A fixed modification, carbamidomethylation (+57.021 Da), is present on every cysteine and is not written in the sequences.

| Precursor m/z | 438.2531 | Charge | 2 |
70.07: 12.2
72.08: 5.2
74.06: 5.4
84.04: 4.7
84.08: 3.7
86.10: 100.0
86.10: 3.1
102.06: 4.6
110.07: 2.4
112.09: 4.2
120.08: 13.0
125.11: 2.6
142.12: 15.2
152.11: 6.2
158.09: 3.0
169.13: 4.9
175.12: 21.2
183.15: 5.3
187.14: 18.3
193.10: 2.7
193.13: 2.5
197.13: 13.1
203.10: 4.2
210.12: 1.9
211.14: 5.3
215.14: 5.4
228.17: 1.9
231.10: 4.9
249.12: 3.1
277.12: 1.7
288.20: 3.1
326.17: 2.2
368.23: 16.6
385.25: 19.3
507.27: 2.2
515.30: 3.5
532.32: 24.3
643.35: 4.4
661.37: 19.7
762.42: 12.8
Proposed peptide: LTEFPLR
Certainty: secure, 99%
Modifications: none
Formula: C41H66N10O11
Matched intensity: 86%
Specificity: one end was not made by the enzyme
Order taken from the database: none
Assigned peaks:
70.07: 12.2 imm. P
72.08: 5.2 n/a
74.06: 5.4 imm. T
84.04: 4.7 imm. E-H2O
84.08: 3.7 n/a
86.10: 100.0 imm. L/I
86.10: 3.1 n/a
102.06: 4.6 imm. E
110.07: 2.4 n/a
112.09: 4.2 imm. R-NH3
120.08: 13.0 imm. F
125.11: 2.6 n/a
142.12: 15.2 n/a
152.11: 6.2 n/a
158.09: 3.0 y1-NH3
169.13: 4.9 n/a
175.12: 21.2 y1
183.15: 5.3 internal-PL-CO
187.14: 18.3 a2
193.10: 2.7 n/a
193.13: 2.5 n/a
197.13: 13.1 b2-H2O
203.10: 4.2 internal-TE-CO
210.12: 1.9 n/a
211.14: 5.3 internal-PL
215.14: 5.4 b2
228.17: 1.9 n/a
231.10: 4.9 internal-TE
249.12: 3.1 internal-EF-CO
277.12: 1.7 internal-EF
288.20: 3.1 y2
326.17: 2.2 b3-H2O
368.23: 16.6 y3-NH3
385.25: 19.3 y3
507.27: 2.2 n/a
515.30: 3.5 y4-NH3
532.32: 24.3 y4
643.35: 4.4 y5-H2O
661.37: 19.7 y5
762.42: 12.8 y6

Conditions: The sample analysed here came from Rattus rattus. The peptides result from digestion with trypsin. Run on Q Exactive HF.